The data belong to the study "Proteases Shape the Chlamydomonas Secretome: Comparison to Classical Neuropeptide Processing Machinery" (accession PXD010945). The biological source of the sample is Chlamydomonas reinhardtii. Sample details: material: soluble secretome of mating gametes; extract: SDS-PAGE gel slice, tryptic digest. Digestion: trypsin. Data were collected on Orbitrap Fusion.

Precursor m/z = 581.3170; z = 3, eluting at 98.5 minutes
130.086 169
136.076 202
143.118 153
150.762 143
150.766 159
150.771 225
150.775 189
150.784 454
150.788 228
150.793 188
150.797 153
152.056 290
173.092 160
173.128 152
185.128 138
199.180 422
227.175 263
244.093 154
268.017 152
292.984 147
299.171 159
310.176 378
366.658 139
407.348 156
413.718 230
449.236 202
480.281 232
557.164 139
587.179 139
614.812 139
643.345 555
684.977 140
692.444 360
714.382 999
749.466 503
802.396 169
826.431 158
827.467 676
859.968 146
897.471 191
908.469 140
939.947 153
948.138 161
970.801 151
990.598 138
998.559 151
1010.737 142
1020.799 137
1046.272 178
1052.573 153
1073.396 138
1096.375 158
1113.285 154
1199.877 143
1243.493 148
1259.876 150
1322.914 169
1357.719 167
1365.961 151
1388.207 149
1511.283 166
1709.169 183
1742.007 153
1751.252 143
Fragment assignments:
- y2, 310.176
- y4, 480.281
- y5, 643.345
- y6, 714.382
- y7, 827.467
- b2, 227.175
- y1-NH3, 130.086
- y10-H2O, 1052.573
- b8-H2O, 826.431
- b9-H2O, 897.471
- a2, 199.180
- imm(Y), 136.076
Possible sequences:
* LINETTATALAYGIYK [90%]
Mods: none; Calculated mass: 1740.9298 Da; Mass error: -0.4 ppm; Matched intensity: 32%; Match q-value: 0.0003; Protein: Uncharacterized protein (CHLRE_16g677000v5, A0A2K3CVB0); Residues: 144-159; Protein's organism: Chlamydomonas reinhardtii; Residues the ladder does not order: N3-A9, G13-I14, Y15-K16